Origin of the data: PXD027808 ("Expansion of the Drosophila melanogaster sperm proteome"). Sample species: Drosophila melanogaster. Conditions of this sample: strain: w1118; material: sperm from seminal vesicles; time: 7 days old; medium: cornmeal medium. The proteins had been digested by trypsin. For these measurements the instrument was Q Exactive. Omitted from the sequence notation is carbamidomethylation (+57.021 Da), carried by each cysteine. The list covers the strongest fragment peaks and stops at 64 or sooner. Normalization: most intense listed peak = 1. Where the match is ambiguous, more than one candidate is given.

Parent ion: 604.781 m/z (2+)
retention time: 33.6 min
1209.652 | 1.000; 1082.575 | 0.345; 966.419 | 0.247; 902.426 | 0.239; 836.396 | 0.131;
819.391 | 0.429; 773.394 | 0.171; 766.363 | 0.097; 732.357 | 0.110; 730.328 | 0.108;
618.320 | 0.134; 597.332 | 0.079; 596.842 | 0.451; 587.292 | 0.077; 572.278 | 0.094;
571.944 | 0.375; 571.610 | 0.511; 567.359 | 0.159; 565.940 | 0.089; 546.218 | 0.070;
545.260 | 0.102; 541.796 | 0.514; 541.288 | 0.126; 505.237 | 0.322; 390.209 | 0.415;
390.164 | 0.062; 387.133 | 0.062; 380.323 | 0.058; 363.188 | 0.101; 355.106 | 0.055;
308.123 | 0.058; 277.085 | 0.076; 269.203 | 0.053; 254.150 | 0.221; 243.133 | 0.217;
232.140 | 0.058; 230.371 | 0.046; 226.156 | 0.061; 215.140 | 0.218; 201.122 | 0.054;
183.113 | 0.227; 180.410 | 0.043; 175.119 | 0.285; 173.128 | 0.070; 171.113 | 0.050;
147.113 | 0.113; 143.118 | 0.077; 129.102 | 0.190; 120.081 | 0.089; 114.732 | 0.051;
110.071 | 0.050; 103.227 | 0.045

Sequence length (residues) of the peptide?
Number of residues: 11.

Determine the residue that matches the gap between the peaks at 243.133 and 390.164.
Subtraction gives 147.031, which matches the residue mass of methionine (M) with oxidation (147.035).

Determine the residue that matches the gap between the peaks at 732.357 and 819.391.
A gap of 87.034 fits serine (S), residue mass 87.032.

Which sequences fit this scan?
1. IEM(ox)SNLDGTGR: 99%

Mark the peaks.
y1 (175.119), a2 (215.140), y2 (232.140), b2 (243.133), b3 (390.164), y4 (390.209), y5 (505.237), y6 (618.320), y7 (732.357), y8 (819.391), y9-CH4SO (902.426), y9 (966.419)

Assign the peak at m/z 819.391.
Ion: y8. m/z: 819.391. Corresponds to the last 8 residues (SNLDGTGR), charge 1+.

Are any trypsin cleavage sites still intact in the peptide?
None were missed.